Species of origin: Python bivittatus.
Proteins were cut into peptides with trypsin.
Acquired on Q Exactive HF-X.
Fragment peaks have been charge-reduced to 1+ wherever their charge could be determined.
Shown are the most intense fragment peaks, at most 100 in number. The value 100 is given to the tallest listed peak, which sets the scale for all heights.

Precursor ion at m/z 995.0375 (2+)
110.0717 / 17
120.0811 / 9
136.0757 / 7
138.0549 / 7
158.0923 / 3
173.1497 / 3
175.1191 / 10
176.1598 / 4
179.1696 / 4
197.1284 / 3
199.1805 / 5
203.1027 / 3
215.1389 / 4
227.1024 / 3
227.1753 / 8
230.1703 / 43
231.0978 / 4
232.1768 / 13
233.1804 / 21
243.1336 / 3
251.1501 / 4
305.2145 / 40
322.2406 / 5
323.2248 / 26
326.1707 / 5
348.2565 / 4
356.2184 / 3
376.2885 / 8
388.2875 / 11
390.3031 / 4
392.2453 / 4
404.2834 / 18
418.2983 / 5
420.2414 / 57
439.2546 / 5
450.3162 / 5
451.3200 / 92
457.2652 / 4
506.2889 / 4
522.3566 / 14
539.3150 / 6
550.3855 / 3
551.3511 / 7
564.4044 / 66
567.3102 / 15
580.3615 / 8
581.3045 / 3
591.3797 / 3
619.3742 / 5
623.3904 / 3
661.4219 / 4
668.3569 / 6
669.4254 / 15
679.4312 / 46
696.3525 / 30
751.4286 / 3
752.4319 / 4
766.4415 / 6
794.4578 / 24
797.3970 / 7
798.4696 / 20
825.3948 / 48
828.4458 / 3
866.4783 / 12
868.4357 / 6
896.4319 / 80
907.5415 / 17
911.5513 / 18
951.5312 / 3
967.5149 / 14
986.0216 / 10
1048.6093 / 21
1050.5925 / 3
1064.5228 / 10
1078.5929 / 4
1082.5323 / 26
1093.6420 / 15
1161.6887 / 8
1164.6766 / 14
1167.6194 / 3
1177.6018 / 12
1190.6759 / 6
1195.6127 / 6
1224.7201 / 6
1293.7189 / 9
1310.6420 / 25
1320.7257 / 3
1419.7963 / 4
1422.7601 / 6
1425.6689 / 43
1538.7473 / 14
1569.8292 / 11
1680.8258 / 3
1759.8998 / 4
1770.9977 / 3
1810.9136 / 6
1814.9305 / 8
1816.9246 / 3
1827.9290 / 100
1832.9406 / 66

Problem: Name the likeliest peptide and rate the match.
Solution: (tmtpro)-DFEEAVSLDDLK(tmtpro)
Est. probability: 99%

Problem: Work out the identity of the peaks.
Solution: 120.0811 = imm F | 305.2145 = cleaved tag | 392.2453 = a1 | 420.2414 = b1 | 451.3200 = y1 | 539.3150 = a2 | 564.4044 = y2 | 567.3102 = b2 | 661.4219 = y3-H2O | 668.3569 = a3 | 679.4312 = y3 | 696.3525 = b3 | 794.4578 = y4 | 797.3970 = a4 | 825.3948 = b4 | 868.4357 = a5 | 896.4319 = b5 | 907.5415 = y5 | 1064.5228 = b7-H2O | 1082.5323 = b7 | 1093.6420 = y7 | 1164.6766 = y8 | 1167.6194 = a8 | 1177.6018 = b8-H2O | 1195.6127 = b8 | 1293.7189 = y9 | 1310.6420 = b9 | 1422.7601 = y10 | 1425.6689 = b10 | 1538.7473 = b11 | 1569.8292 = y11

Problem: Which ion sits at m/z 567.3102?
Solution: m/z 567.3102: b2, the first 2 residues (DF), charge 1+.

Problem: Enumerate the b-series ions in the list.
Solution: b1, b2, b3, b4, b5, b7, b8, b9, b10 and b11.